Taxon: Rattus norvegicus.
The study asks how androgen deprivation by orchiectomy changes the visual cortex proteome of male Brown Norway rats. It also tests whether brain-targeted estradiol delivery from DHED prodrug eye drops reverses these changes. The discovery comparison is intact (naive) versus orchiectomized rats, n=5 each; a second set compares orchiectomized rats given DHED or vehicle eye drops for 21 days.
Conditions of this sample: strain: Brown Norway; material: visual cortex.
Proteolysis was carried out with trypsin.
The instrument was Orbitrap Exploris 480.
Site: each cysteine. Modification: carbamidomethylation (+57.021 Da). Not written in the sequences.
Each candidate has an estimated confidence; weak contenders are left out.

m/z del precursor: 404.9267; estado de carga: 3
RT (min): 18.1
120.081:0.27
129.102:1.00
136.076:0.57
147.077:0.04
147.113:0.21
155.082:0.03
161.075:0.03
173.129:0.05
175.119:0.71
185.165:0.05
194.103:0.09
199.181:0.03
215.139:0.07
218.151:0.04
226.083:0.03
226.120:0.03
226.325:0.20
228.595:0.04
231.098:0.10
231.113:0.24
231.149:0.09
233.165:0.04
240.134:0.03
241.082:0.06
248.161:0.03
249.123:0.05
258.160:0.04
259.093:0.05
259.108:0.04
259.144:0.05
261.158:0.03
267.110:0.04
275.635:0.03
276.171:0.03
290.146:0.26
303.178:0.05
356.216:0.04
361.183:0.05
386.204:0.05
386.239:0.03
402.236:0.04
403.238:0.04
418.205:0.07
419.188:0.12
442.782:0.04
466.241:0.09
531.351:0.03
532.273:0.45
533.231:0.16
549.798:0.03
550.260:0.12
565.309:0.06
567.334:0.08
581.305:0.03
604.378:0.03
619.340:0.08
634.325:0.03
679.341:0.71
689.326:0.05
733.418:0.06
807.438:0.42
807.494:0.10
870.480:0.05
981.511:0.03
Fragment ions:
147.11: y1 +K
218.15: y2 +A
531.35: y5 +VTI
442.78: y8^2 +PQK
129.10: y1-18
Top hit: KTVPQKVTIAK
Confidence: 90%
Modified residues: none
Calculated mass: 1211.7602 Da
Precursor error: -1.6 ppm
Matched intensity: 17%
Bond coverage: 4 of 10
Precursor neutral mass: 1211.758 Da
Stretches of unproven order: K1-V3, P4-K6, V7-I9